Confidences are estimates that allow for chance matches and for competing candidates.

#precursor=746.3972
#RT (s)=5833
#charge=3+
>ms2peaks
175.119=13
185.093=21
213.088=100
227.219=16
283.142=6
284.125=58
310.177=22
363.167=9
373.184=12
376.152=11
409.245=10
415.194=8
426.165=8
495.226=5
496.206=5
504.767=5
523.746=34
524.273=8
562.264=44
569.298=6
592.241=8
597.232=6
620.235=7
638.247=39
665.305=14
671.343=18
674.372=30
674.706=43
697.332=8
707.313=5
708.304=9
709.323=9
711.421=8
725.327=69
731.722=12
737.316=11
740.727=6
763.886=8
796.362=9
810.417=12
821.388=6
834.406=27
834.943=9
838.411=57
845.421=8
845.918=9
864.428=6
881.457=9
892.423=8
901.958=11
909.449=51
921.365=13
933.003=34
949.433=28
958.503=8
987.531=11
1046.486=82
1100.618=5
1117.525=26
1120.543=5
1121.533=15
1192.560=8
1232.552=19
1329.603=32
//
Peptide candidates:
1) TDRPVPARDEIFEYIIFR | probable
Modified residues: none; Precursor error: +2.6 ppm; Matched intensity: 19%; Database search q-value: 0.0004; From protein: Zgc:55673 protein (lsm14b, A8E580); Location: 51-68; Organism: Danio rerio
Fragment assignments:
674.706	y16^3+i
933.003	y15^2
674.372	y16^3
175.119	y1
373.184	b3
987.531	y7
901.958	b15^2
834.943	y13^2
845.918	b14^2+i
763.886	b13^2
711.421	y5
845.421	b14^2
958.503	b16^2
740.727	precursor-NH3^3
504.767	b9^2
1120.543	b10-NH3
1100.618	y8

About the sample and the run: Source species: Danio rerio. Digestion: trypsin. The data were collected using HCD fragmentation.